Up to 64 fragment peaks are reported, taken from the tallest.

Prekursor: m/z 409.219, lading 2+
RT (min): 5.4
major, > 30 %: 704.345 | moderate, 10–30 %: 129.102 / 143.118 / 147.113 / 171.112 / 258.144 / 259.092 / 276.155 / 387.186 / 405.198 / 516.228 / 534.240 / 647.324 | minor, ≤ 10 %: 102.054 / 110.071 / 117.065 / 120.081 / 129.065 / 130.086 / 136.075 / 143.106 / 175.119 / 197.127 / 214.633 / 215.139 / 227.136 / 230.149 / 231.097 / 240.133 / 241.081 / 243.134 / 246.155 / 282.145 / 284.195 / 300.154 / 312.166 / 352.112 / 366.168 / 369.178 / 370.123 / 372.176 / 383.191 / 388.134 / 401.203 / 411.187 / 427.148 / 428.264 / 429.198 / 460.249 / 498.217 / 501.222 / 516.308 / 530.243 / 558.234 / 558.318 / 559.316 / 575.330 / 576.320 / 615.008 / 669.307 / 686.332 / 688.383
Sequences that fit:
1. IGLEEEK	75%
2. LGELEEK	20%
The evidence is split between these peptides.
Neutral mass: 816.423 Da
Ions assigned for the first candidate: 102.054 imm E; 129.102 y1-H2O; 130.086 y1-NH3; 143.118 a2; 147.113 y1; 171.112 b2; 215.139 int(LE-CO); 231.097 int(EE-CO); 241.081 int(EE-H2O); 243.134 int(LE); 258.144 y2-H2O; 259.092 int(EE); 276.155 y2; 282.145 int(GLE-H2O); 284.195 b3; 300.154 int(GLE); 370.123 int(EEE-H2O); 372.176 int(LEE); 387.186 y3-H2O; 388.134 int(EEE); 405.198 y3; 429.198 int(GLEE); 501.222 int(LEEE); 516.228 y4-H2O; 534.240 y4; 647.324 y5; 686.332 y6-H2O; 704.345 y6

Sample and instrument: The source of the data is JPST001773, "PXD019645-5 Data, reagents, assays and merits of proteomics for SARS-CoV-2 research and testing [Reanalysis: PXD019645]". The proteins had been digested by trypsin. Instrument | Orbitrap Fusion Lumos.